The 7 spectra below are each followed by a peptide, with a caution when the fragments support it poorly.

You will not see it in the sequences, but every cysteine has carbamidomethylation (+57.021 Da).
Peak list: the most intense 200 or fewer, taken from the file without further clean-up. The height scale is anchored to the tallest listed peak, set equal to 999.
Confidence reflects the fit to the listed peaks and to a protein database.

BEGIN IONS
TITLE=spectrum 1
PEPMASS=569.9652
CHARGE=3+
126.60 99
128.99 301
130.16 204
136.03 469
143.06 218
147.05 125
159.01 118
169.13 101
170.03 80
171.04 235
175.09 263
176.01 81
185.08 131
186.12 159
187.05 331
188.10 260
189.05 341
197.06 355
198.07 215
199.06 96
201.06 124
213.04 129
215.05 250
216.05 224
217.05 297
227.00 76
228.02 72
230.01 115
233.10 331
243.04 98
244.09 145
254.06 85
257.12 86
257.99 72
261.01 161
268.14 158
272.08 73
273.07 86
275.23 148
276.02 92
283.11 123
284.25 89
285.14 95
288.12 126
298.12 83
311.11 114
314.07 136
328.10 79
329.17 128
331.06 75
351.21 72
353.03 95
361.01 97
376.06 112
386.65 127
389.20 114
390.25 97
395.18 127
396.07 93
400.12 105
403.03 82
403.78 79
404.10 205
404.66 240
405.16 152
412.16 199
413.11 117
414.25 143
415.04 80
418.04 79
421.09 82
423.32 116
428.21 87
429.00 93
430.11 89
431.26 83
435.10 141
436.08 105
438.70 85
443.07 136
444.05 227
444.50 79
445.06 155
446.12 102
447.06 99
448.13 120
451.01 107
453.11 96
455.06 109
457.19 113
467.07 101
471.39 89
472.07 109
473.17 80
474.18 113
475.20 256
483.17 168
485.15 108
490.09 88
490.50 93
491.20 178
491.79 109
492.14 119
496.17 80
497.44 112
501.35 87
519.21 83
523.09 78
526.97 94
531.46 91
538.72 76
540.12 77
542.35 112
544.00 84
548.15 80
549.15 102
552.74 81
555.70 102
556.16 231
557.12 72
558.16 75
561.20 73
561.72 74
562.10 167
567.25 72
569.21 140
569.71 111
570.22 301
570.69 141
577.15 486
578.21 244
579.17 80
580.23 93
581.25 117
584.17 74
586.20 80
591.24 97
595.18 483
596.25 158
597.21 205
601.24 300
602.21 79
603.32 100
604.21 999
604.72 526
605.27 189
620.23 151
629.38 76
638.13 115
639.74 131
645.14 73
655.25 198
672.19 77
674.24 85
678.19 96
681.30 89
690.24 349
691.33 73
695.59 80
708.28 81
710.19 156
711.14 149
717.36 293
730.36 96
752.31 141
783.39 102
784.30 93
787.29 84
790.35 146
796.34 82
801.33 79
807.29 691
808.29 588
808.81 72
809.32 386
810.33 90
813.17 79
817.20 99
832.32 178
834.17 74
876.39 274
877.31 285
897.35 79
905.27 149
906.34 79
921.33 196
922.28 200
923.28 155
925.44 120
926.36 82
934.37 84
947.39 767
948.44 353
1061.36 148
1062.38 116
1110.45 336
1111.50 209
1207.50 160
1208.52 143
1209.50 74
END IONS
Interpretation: NTLTAPYN[+0.9840]DLETVKK (0.98)
Taxon: Trichodesmium erythraeum
Annotation:
ion	m/z
y1-H2O	128.99
Imm-Y	136.03
y1	147.05
y2	275.23
b3	329.17
b8++	438.70
y8++	474.18
y4	475.20
b9++	496.17
b10++	552.74
y9++	555.70
y10++	604.72
y11++	639.74
y12++	690.24
y6 or b13++	717.36
y7	832.32
b8	876.39
y8	947.39
y8 iso1	948.44
y9	1110.45
y9 iso1	1111.50
y10	1207.50
y10 iso1	1208.52

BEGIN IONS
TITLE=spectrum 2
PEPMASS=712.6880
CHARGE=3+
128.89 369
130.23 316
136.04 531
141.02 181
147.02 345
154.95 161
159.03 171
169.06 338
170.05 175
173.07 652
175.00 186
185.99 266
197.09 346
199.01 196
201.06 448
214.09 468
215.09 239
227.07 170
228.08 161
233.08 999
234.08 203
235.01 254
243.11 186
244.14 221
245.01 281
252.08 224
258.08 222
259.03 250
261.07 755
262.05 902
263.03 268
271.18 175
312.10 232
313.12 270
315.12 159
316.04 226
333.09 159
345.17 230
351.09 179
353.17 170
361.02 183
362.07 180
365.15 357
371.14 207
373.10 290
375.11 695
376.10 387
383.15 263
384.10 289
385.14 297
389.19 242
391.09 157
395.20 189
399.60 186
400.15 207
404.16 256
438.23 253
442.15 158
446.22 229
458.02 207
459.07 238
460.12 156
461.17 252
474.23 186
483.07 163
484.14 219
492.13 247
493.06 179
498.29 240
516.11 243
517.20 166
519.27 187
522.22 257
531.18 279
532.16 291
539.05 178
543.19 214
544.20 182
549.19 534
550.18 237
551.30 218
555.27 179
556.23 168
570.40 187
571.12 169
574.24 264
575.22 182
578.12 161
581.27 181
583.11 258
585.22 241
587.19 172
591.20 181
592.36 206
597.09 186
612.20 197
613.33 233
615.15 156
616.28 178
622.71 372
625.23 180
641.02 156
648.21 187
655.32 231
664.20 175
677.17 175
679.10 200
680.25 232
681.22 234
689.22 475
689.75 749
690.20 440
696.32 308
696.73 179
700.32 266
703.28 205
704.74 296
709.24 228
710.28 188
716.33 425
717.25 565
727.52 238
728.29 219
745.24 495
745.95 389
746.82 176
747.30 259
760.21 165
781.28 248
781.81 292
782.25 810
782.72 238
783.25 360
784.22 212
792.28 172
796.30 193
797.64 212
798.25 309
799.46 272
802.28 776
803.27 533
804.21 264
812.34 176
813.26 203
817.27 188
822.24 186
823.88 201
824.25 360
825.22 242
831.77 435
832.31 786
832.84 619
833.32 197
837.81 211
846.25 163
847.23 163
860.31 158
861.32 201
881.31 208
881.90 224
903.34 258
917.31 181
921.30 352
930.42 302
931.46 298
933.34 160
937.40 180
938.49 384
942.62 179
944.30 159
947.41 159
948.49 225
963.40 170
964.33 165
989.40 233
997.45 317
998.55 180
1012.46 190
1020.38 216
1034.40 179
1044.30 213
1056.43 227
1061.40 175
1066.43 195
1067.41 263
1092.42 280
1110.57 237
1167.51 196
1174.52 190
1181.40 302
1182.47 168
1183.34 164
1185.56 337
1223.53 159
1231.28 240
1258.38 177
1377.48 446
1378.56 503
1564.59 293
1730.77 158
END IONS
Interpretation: IFNVVGEPVDELGPVGTEDK, carrying a sodium ion in place of a proton (+21.982 Da) at an undetermined site (0.90)
Taxon: Trichodesmium erythraeum
Annotation:
ion	m/z
y1	147.02
a2	233.08
b2-H2O	243.11
y2-NH3	245.01
b2	261.07
y2	262.05
y3-H2O or y7++	373.10
b3	375.11
y3	391.09
b4	474.23
y4	492.13
y5-H2O	531.18
y5-NH3	532.16
y5	549.19
y5 iso1	550.18
b5-H2O	555.27
y11++	591.20
y12++	641.02
y6	648.21
y13++	689.75
b13++	696.32
y7	745.24
y15++	782.25
y8	802.28
y16++	832.31
y17++	881.31
b9-H2O	937.40
y18++	938.49
b10	1092.42
y11	1181.40
y11 iso1	1182.47
y13	1377.48

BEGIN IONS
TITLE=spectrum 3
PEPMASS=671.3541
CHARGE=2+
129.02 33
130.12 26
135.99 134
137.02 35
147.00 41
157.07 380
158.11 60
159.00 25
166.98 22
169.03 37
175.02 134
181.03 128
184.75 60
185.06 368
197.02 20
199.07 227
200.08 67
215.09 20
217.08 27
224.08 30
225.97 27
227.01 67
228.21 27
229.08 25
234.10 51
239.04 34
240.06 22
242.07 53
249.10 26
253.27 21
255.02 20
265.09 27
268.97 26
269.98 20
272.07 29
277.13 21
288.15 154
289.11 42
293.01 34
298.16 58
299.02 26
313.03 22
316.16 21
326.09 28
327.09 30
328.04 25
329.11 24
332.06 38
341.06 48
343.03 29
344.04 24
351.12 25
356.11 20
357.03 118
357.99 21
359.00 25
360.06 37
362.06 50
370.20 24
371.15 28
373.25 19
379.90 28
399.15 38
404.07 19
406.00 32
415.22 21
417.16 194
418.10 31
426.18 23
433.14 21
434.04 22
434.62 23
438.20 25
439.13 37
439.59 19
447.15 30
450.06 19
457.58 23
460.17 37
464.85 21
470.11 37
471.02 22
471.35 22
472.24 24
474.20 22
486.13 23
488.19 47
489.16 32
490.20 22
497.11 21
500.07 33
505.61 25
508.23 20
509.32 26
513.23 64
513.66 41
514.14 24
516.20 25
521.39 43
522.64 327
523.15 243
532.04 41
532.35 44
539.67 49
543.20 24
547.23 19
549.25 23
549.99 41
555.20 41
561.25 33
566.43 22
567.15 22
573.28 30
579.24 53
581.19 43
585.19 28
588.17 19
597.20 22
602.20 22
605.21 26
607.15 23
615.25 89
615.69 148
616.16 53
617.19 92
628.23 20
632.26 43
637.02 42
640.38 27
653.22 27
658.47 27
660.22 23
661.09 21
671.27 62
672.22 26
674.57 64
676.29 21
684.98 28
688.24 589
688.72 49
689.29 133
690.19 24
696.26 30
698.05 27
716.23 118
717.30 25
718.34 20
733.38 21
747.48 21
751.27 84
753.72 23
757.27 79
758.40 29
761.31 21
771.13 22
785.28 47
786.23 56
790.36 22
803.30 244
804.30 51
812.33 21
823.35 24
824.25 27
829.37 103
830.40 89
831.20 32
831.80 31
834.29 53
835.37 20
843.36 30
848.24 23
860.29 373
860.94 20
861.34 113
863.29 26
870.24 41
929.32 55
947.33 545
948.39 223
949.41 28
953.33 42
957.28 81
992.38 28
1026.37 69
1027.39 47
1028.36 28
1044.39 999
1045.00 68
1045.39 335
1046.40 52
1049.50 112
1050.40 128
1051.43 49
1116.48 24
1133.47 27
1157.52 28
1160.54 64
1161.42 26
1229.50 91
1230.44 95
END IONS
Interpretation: AIIPSGN[+0.9840]GVDELR (0.60)
Annotation:
ion	m/z
a2	157.07
b2-H2O	166.98
y1	175.02
b2	185.06
y2	288.15
b3	298.16
y3-H2O	399.15
y3	417.16
y3 iso1	418.10
y10++	522.64
y6	688.24
y7-H2O	785.28
y7	803.30
y7 iso1	804.30
y8	860.29
y9-H2O	929.32
y9	947.33
y9 iso1	948.39
y10	1044.39
y11	1157.52

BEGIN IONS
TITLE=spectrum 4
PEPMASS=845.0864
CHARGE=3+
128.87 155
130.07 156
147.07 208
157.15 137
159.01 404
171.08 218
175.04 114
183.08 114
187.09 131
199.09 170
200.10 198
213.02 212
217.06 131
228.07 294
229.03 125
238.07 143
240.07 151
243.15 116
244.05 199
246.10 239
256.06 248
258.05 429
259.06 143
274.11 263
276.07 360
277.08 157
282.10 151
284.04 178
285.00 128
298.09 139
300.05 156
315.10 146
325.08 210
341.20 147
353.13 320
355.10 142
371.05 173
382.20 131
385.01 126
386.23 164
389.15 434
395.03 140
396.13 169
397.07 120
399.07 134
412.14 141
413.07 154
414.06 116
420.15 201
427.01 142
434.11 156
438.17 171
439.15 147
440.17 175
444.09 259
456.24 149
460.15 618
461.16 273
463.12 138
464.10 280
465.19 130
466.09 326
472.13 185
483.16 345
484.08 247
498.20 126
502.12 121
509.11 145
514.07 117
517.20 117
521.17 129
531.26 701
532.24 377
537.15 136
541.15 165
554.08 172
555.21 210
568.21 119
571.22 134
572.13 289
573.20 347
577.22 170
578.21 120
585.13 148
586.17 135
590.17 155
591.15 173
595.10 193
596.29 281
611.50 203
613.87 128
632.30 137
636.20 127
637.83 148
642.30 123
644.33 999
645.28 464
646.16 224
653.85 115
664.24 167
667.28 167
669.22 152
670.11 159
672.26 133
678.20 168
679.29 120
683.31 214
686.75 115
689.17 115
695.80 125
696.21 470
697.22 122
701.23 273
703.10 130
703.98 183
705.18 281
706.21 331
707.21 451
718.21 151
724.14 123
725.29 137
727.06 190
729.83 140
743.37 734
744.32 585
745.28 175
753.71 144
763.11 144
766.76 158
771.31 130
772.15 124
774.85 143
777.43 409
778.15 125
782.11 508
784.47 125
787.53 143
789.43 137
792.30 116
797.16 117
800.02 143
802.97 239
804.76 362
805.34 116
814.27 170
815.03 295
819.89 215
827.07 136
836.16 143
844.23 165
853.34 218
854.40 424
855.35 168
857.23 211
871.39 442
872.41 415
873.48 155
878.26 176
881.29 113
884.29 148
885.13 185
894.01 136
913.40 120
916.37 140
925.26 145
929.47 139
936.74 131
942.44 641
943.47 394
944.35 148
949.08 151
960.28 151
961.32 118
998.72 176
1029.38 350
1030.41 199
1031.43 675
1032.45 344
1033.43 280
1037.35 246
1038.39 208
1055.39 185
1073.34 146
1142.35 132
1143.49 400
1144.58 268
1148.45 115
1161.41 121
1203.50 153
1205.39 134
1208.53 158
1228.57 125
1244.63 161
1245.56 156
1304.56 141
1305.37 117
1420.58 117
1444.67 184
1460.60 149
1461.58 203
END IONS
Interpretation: TSSWQN[+0.9840]GPTISETNSAQVLAALEK (0.75); TSSWQ[+0.9840]NGPTISETNSAQVLAALEK (0.20)
Taxon: Trichodesmium erythraeum
Annotation for the leading candidate:
ion	m/z
y1	147.07
Imm-W	159.01
b3-H2O or y2-H2O	258.05
y2 or b3	276.07
y3	389.15
b4-H2O	444.09
y4	460.15
y5	531.26
b5	590.17
y6	644.33
b13++	696.21
b6	705.18
y7	743.37
y8	871.39
y9	942.44
y9 iso1	943.47
b9	960.28
b9 iso1	961.32
y10	1029.38
y10 iso1	1030.41
b20++	1037.35
b10-H2O	1055.39
y11	1143.49
y11 iso1	1144.58
y12	1244.63
y12 iso1	1245.56
y14	1460.60

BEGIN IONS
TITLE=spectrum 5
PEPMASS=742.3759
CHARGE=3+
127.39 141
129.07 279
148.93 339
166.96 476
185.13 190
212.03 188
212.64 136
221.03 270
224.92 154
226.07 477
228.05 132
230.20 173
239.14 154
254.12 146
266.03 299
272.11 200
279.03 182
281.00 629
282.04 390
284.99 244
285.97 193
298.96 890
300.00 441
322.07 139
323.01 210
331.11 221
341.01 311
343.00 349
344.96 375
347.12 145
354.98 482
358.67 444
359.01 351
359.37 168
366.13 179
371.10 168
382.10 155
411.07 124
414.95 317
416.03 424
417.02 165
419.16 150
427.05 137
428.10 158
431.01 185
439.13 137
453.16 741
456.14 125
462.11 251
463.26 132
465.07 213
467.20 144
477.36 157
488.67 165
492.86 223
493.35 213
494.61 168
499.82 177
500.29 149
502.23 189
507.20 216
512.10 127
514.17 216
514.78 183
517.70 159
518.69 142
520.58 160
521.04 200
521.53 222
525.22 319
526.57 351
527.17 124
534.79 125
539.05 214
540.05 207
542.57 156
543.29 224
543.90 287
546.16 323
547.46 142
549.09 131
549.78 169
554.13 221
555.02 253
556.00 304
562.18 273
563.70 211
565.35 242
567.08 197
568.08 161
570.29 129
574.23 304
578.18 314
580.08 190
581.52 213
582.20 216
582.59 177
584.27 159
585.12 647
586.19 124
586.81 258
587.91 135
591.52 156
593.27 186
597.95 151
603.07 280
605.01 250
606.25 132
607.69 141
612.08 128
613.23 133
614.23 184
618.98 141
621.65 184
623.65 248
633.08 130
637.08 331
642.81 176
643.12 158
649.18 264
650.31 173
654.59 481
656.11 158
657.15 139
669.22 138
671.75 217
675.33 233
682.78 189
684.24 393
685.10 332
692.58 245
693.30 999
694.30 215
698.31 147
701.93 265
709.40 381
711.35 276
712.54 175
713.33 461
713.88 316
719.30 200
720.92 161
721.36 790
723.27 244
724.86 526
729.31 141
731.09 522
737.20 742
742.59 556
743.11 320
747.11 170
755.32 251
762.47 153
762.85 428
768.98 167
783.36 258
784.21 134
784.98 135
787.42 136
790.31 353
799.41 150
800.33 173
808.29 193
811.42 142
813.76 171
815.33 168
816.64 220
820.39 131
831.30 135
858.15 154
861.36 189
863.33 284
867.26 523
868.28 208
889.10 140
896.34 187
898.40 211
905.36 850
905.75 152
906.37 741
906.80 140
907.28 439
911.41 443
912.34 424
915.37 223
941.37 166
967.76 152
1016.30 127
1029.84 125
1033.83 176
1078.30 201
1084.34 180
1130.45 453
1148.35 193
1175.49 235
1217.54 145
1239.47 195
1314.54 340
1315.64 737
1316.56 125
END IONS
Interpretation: HQM[+15.9949]TAVVQPSPKPN[+0.9840]SGNFLR (0.85); HQM[+15.9949]TAVVQPSPKPNSGN[+0.9840]FLR (0.10)
Taxon: Trichodesmium erythraeum
Annotation for the leading candidate:
ion	m/z
b2	266.03
y8++	453.16
b4	514.17
b5	585.12
b5 iso1	586.19
y5	606.25
y6-H2O	675.33
b6	684.24
y6	693.30
y6 iso1	694.30
b13++	709.40
b7	783.36
b7 iso1	784.21
y7	808.29
y8	905.36
b8	911.41
y10	1130.45
y11	1217.54
y12	1314.54

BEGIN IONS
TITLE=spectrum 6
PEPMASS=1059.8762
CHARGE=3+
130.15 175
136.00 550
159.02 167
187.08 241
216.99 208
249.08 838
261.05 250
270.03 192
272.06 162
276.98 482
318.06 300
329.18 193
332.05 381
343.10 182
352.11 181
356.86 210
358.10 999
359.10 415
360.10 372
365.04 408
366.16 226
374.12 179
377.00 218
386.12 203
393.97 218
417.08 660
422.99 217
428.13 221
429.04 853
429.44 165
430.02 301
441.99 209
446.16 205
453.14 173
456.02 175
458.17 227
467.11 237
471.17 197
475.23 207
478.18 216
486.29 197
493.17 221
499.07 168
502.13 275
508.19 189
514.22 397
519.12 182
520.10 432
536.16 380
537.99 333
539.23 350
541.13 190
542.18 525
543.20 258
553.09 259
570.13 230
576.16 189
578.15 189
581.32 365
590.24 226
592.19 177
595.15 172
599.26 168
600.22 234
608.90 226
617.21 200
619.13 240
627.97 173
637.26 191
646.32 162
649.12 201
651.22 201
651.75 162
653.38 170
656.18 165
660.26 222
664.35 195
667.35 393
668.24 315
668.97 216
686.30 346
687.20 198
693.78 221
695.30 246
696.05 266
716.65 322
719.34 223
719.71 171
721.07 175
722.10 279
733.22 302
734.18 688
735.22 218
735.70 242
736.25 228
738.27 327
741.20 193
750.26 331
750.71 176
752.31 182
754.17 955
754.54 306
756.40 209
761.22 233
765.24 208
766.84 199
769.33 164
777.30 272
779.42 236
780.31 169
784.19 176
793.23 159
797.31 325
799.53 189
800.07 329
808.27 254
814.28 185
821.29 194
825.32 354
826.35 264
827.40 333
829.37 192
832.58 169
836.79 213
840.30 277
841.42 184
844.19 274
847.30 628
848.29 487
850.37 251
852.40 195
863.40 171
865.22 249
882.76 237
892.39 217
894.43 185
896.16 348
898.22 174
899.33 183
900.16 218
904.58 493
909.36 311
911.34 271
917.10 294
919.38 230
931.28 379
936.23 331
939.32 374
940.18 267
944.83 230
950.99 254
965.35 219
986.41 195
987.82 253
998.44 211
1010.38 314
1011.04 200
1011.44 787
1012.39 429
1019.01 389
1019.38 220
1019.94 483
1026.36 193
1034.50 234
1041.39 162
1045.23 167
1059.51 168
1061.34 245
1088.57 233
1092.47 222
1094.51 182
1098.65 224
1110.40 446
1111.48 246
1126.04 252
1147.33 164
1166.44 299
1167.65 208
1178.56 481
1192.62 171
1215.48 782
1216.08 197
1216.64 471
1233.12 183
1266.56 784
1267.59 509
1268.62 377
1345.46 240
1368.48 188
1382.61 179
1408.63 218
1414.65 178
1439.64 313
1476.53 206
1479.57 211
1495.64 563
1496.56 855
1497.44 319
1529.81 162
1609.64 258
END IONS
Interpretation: IYSGDDYLTLPLM[+15.9949]AIGGN[+0.9840]GVVSVASHLVGNK (0.85)
Taxon: Trichodesmium erythraeum
Annotation:
ion	m/z
Imm-Y	136.00
a2	249.08
y2	261.05
b2	276.98
y3	318.06
y4	417.08
b5	536.16
y6	667.35
y15++	719.71
y7-H2O	736.25
y7	754.17
y8-NH3	808.27
y8	825.32
y18++	840.30
y10	1011.44
y10 iso1	1012.39
y21++	1019.01
b20++	1034.50
y11-H2O	1092.47
y11	1110.40
y11 iso1	1111.48
y23++	1126.04
y13	1266.56
y13 iso1	1267.59
y16	1495.64

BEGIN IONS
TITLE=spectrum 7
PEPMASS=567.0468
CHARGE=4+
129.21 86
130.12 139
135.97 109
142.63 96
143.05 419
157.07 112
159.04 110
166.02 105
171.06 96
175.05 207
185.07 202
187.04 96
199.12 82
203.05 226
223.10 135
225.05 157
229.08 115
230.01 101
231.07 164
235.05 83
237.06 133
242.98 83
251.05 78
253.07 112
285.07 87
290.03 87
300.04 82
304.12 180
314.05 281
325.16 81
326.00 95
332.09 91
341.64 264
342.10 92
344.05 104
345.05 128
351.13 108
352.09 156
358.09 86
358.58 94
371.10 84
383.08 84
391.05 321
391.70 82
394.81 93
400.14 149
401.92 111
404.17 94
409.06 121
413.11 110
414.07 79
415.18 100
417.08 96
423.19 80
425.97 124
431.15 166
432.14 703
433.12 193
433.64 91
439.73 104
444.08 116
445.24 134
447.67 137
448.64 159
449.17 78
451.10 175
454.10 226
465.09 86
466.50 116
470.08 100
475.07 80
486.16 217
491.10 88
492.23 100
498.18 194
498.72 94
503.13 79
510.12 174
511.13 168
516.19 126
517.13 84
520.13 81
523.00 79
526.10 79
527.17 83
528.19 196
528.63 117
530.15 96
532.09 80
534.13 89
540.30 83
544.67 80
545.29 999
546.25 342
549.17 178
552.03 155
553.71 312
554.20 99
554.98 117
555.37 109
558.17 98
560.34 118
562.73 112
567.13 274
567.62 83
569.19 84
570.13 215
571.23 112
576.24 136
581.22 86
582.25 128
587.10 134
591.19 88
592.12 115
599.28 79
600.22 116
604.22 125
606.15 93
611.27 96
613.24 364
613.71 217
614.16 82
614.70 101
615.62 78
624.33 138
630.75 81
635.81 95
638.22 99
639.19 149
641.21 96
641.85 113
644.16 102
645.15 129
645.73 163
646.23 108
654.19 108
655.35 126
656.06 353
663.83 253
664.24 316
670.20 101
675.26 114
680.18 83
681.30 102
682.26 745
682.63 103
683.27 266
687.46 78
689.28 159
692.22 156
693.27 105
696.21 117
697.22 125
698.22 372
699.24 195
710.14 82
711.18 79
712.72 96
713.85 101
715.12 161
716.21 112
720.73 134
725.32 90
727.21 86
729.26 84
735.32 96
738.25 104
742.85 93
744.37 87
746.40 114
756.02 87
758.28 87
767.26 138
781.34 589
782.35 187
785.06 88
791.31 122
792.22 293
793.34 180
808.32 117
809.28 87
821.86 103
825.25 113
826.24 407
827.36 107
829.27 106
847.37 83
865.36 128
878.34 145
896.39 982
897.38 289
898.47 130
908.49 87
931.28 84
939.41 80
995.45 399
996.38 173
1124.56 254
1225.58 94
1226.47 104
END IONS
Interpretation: AVN[+0.9840]HFQQLTTEVDVHLSVAR (0.80); AVNHFQ[+0.9840]QLTTEVDVHLSVAR (0.10); AVNHFQQ[+0.9840]LTTEVDVHLSVAR (0.05)
Taxon: Trichodesmium erythraeum
Annotation for the leading candidate:
ion	m/z
a2	143.05
b2	171.06
y1	175.05
y3	345.05
y7++	391.05
b4	423.19
y4	432.14
y4 iso1	433.12
y8++	449.17
y5	545.29
y5 iso1	546.25
y10-H2O++	553.71
b5	570.13
y11++	613.24
b11++	635.81
y12++	664.24
b6-H2O	680.18
y6	682.26
b6	698.22
b6 iso1	699.24
b13++	742.85
y7	781.34
y7 iso1	782.35
b7	826.24
b7 iso1	827.36
y8	896.39
y8 iso1	897.38
b8	939.41
y9	995.45
y9 iso1	996.38
y10	1124.56
y11	1225.58

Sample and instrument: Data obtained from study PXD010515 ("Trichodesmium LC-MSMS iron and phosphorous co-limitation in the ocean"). The sample under study is from Trichodesmium erythraeum IMS101. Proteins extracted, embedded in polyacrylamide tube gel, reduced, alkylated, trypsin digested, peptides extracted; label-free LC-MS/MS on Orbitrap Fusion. Sample conditions: strain: IMS101. Digestion: trypsin. The data come from Orbitrap Fusion. Expect fragment mass errors of up to 0.5 m/z.